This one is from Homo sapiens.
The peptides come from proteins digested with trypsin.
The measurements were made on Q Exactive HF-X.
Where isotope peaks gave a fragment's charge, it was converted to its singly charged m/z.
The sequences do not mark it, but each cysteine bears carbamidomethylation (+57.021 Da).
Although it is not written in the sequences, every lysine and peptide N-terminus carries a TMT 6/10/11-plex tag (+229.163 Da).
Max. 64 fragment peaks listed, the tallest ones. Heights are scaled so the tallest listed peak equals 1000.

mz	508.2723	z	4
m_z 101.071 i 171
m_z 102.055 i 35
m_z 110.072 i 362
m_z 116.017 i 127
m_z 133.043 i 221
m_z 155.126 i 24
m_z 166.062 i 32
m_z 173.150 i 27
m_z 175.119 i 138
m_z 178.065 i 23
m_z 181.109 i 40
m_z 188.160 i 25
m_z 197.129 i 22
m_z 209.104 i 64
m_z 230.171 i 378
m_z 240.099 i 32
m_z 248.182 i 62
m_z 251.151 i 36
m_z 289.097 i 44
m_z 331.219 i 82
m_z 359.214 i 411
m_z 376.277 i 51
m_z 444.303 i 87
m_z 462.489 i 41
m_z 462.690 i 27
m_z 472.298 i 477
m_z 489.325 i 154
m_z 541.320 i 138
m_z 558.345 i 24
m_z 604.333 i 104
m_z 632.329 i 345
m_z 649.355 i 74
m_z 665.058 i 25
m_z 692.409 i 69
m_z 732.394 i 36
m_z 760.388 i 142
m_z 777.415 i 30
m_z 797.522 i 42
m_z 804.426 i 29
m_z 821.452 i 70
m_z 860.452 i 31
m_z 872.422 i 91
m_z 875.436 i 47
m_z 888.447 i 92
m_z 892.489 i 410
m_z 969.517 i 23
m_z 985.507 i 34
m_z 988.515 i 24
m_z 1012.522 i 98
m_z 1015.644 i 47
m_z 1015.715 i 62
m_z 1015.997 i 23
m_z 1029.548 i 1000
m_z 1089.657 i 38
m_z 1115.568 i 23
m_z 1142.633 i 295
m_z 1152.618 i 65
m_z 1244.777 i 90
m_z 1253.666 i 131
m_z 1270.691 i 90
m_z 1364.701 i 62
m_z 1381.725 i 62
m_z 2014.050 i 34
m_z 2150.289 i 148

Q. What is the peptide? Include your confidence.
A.
#1 ELCQQIHAECKR (0.99)

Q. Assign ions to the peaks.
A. immonium Q = 101.07, immonium E = 102.06, immonium H = 110.07, immonium C(cam) = 133.04, y1 = 175.12, int HA-CO = 181.11, int HA = 209.10, whole tag = 230.17, int IH = 251.15, int CQ = 289.10, a1 = 331.22, b1 = 359.21, a2 = 444.30, b2 = 472.30, a3 = 604.33, b3 = 632.33, y3 = 692.41, a4 = 732.39, b4 = 760.39, y4-NH3 = 804.43, y4 = 821.45, a5 = 860.45, b5 = 888.45, y5 = 892.49, y6-NH3 = 1012.52, y6 = 1029.55, y7 = 1142.63, y8-NH3 = 1253.67, y8 = 1270.69, y9-NH3 = 1381.73

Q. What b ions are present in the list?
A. b1, b2, b3, b4 and b5.